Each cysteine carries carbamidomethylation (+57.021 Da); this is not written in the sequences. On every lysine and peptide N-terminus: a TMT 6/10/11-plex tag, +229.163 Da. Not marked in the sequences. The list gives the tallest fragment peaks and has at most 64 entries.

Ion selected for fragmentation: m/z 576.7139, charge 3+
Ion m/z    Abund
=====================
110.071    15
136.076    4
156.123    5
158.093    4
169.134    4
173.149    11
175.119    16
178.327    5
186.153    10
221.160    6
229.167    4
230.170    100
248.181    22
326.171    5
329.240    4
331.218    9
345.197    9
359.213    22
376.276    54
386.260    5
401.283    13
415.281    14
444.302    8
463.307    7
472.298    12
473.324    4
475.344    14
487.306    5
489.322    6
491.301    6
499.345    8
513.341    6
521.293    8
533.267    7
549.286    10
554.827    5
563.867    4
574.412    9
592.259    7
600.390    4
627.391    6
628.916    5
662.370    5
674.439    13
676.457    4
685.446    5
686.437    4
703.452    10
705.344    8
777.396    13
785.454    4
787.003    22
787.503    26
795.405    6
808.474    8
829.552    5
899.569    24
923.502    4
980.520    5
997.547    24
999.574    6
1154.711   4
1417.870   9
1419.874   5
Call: ELKPVEVVK [almost certain]
Calculated monoisotopic mass: 1727.1165 Da | Protein's organism: Homo sapiens | Measured neutral mass: 1727.120 Da | Order not shown by the fragments: P4-V5
Fragment ions: intact tag 230.170, int. PVE 326.171, a1 331.218, b1 359.213, y1 376.276, b3²⁺ 415.281, a2 444.302, b2 472.298, y2 475.344, b5²⁺ 513.341, y3 574.412, b7²⁺ 627.391, y7²⁺ 628.916, y8-H2O²⁺ 676.457, y4-H2O 685.446, y4-NH3 686.437, y4 703.452, b3 829.552, y6 899.569, b6 1154.711

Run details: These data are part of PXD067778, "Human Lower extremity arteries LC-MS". Sample origin: Homo sapiens. Conditions of this sample: material: lower extremity artery. The proteins were cleaved with trypsin. Measured on TripleTOF 5600 (HCD).